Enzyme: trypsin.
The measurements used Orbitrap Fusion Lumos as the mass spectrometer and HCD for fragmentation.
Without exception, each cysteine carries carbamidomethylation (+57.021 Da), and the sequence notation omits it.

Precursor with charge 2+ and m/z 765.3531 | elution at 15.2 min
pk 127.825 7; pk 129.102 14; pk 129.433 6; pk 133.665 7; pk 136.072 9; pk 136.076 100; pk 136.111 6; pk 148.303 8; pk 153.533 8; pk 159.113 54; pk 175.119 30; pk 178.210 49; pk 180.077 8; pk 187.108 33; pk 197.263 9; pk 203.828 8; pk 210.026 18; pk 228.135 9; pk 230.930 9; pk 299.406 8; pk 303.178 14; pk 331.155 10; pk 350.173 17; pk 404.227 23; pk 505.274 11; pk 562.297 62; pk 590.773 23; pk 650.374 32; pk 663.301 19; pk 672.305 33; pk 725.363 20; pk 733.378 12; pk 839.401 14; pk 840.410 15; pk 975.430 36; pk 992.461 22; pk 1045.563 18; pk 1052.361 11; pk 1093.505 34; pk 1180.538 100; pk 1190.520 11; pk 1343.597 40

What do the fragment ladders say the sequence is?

The precursor is at m/z 765.3531, its charge is 2+, and its neutral mass is 1528.692 Da.

Series: y; read from: C-terminus; start: water plus a proton (19.018):
y1 175.119: +156.101 = R
y2 303.178: +128.059 = Q
y3 404.227: +101.049 = T
y4 505.274: +101.047 = T
y5 562.297: +57.023 = G
y6 725.363: +163.066 = Y
y7 839.401: +114.038 = N
y8 992.461: +153.060 = H(+15.99)
y9 1093.505: +101.044 = T
y10 1180.538: +87.033 = S
y11 1343.597: +163.059 = Y
From the final y ion to the full peptide (MH+): 186.10 = possibly S + V (order not shown)

From a start of one proton (1.007), the b ions read from the N-terminal end:
b2 187.108: +186.101 = possibly S + V (order not shown)
b3 350.173: +163.065 = Y

Reading, N- to C-terminus: [186.101 Da]YSTH(ox)NYGTTQR (unresolved stretches are given as masses).

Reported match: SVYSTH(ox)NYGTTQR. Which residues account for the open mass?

- SV: calculated 186.100, observed 186.101
Whole peptide: calculated 1528.691 Da, measured 1528.692.

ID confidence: 90%
Peak identities:
mz,ion
136.076,immonium Y
159.113,a2
175.119,y1
187.108,b2
303.178,y2
350.173,b3
404.227,y3
505.274,y4
562.297,y5
590.773,y10++
663.301,y11-H2O++
672.305,y11++
725.363,y6
839.401,y7
840.410,y7 M+1
975.430,y8-NH3
992.461,y8
1093.505,y9
1180.538,y10
1343.597,y11